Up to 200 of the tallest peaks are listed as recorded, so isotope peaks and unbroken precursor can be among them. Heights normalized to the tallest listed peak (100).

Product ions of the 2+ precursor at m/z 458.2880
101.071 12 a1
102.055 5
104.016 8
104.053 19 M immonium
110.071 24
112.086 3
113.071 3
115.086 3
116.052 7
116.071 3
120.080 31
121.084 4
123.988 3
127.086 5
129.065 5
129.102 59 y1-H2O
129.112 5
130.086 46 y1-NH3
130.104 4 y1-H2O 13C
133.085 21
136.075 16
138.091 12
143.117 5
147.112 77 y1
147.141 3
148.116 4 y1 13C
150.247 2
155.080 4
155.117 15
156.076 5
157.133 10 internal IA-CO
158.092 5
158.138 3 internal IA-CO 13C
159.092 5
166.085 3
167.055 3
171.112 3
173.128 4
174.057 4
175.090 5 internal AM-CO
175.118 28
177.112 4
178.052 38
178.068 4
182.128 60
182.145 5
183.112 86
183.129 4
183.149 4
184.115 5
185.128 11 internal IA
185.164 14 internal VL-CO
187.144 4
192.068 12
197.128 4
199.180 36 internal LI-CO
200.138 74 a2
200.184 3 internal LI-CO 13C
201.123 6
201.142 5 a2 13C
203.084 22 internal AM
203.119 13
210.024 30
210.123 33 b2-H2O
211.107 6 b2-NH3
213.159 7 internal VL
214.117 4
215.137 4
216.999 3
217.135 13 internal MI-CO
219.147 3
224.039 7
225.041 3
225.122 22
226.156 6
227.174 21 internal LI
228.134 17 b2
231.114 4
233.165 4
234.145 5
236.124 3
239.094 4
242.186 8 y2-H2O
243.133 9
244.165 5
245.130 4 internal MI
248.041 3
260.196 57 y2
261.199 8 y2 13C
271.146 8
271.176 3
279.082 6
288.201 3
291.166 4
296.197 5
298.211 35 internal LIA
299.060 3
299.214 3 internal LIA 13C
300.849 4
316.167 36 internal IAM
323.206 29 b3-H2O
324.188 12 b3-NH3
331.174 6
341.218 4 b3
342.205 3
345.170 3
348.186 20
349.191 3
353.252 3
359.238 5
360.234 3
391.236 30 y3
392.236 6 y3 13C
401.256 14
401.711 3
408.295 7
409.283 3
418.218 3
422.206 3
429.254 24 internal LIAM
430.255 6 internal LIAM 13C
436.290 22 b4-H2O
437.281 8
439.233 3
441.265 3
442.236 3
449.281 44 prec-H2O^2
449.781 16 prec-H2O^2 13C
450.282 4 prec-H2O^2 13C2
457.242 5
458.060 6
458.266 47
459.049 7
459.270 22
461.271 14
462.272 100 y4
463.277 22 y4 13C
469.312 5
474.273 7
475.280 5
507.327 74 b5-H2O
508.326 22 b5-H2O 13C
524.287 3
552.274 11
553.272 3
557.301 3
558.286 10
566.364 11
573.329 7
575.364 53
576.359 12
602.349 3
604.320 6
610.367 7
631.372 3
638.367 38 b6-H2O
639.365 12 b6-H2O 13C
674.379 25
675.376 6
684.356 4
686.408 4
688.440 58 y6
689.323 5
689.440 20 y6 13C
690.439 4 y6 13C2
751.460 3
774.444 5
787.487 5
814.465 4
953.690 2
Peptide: QVLIAMIK
Estimated probability: 99%
Molecular formula: C42H78N10O10S
Precursor mass error: -0.9 ppm
Explained intensity: 53%
Cleavages seen: 6 of 7
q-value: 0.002
Neutral mass: 914.561 Da
Stretches of unproven order: Q1-V2

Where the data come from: Digestion was done with trypsin. Mass spectrometer used: Q Exactive HF.